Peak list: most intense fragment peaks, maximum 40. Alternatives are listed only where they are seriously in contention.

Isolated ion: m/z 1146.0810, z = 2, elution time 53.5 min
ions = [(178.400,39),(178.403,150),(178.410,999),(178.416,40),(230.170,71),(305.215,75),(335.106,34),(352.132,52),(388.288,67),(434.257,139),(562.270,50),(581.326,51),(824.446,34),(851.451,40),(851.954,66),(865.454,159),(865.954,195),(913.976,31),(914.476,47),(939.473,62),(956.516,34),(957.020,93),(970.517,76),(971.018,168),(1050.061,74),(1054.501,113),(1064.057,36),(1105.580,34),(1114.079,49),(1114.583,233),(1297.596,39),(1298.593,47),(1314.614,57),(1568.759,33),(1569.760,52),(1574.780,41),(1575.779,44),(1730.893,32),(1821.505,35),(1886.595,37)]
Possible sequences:
1. [+304.2071]-EFGSVDDENK[+304.2071]PIWM[+15.9949] (60%)
2. [+304.2071]-EFGSVDDENK[+304.2071]PIW[+15.9949]M (40%)
Localization is not certain.
From protein: Kinesin light chain 1 (KLC1, Q07866)
Protein's organism: Homo sapiens
Ion assignments under the best match: y2 +WM[+15.9949] 352.132, y4 +PI 562.270, b1 +[+304.2071]-E 434.257, b2 +F 581.326, b5 +GSV 824.446, b6 +D 939.473, b7 +D 1054.501, b9 +EN 1297.596, b10^2 +K[+304.2071] 865.454, b11^2 +P 913.976, b12^2 +I 970.517, prec-64^2 1114.079, tag ion 305.215, b10^2 iso1 865.954, b11^2 iso1 914.476, b12^2 iso1 971.018, b9 iso1 1298.593

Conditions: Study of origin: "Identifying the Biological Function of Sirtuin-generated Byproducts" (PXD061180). Derived from Homo sapiens. Sample conditions: strain: HCT116; material: cell lysate; extract: soluble fraction after 48-58 °C heat gradient; multiplexed treatments: water control, O-acetyl-ADP-ribose, ADP-ribose, nicotinamide, NAD, AMP (1 mM each). Enzyme used for proteolysis: trypsin. Mass spectrometer: Orbitrap Fusion Lumos. Fragmentation method: HCD.